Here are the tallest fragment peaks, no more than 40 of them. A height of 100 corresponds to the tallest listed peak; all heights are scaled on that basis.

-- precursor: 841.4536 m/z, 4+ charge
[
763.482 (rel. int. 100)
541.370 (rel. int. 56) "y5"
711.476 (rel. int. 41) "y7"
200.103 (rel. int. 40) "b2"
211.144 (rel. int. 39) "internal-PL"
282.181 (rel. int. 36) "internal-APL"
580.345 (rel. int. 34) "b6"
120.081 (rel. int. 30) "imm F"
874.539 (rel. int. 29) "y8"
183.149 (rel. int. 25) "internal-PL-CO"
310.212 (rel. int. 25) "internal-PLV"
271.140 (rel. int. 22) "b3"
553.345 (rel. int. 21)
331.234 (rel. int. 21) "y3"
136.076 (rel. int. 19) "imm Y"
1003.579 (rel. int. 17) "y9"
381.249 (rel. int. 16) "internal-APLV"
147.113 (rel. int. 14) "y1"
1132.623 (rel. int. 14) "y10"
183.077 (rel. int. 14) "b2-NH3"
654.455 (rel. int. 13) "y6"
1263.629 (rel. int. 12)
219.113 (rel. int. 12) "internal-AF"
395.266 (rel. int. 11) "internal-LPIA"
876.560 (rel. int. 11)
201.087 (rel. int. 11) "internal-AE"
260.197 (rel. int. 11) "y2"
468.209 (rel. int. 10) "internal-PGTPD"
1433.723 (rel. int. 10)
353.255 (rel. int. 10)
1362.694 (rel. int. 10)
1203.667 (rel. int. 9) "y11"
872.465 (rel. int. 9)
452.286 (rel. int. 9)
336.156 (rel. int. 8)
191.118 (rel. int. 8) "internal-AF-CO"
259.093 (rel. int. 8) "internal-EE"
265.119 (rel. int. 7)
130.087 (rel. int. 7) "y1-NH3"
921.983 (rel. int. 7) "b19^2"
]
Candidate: AQAPLVPGTPDPVKGADEVVAFAEEYGLPIAIK (very likely, 90%)
PTMs: none
Monoisotopic mass: 3361.7810 Da
Bond coverage: 14 of 32
Organism: Mycobacterium tuberculosis
Another precursor seems to contribute: TYAVLAALQAGDAVAC(cam)AIPLPPIAR, charge 3, m/z 841.46; its peaks: b2 265.119, b3 336.156, y5 553.345, y7 763.482, y8 876.560

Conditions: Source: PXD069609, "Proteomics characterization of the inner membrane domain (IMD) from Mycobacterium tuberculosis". The sample is from Mycobacterium tuberculosis TBR27. The sample: material: inner membrane domain fraction; medium: Middlebrook 7H9 with OADC. Digestion enzyme: trypsin. The experiment used Q Exactive as its mass spectrometer.